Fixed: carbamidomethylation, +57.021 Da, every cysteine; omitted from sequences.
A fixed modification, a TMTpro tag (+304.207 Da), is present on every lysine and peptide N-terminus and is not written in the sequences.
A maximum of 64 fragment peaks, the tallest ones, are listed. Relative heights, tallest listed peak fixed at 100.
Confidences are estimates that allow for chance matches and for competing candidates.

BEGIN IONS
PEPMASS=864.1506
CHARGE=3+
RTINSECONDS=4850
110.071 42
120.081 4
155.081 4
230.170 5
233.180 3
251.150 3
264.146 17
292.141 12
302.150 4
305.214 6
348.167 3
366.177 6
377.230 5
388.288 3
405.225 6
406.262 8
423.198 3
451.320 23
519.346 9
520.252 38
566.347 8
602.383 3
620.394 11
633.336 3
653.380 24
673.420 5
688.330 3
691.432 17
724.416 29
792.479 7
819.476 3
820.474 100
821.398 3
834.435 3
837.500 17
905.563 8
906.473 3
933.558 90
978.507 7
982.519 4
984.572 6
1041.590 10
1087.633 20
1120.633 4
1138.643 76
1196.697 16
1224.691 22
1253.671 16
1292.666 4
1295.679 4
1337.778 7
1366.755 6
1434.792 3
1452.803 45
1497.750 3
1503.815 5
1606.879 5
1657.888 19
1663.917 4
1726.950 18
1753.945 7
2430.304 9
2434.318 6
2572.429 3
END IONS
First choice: TITAEIPGHLDPGFLASDK (firm, 99%)
Elemental formula: C105[13C]14H190N24[15N]4O35; Theoretical neutral mass: 2589.4299 Da; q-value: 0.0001; From protein: Uncharacterized protein RGD1308601_predicted (Ark2n, A6KMV3); Location: 232-250; Precursor neutral mass: 2589.430 Da
Ions assigned: 110.071: Imm-H, 120.081: Imm-F, 155.081: int. PG, 251.150: int. HL, 292.141: int. PGH, 302.150: int. PGF, 305.214: tag ion, 366.177: int. HLD, 405.225: int. IPGH, 406.262: b1, 423.198: int. GHLD, 451.320: y1, 519.346: b2, 520.252: int. PGHLD, 566.347: y2, 602.383: b3-H2O, 620.394: b3, 653.380: y3, 673.420: b4-H2O, 691.432: b4, 724.416: y4, 792.479: a5, 820.474: b5, 837.500: y5, 905.563: a6, 933.558: b6, 984.572: y6, 1041.590: y7, 1087.633: b8, 1120.633: y8-H2O, 1138.643: y8, 1196.697: a9, 1224.691: b9, 1253.671: y9, 1337.778: b10, 1366.755: y10, 1434.792: b11-H2O, 1452.803: b11, 1503.815: y11, 1606.879: b13, 1657.888: y13, 1753.945: b14

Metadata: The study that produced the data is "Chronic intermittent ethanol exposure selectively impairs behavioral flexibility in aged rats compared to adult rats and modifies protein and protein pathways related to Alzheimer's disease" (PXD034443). Sample source (organism): Rattus norvegicus. Sample details: material: hippocampus; time: aged (70 weeks old at start); tmt mix: ethanol gavage and water gavage rats; fraction: 3. The enzyme used for digestion was trypsin. The mass spectrometer used for acquisition was Q Exactive HF.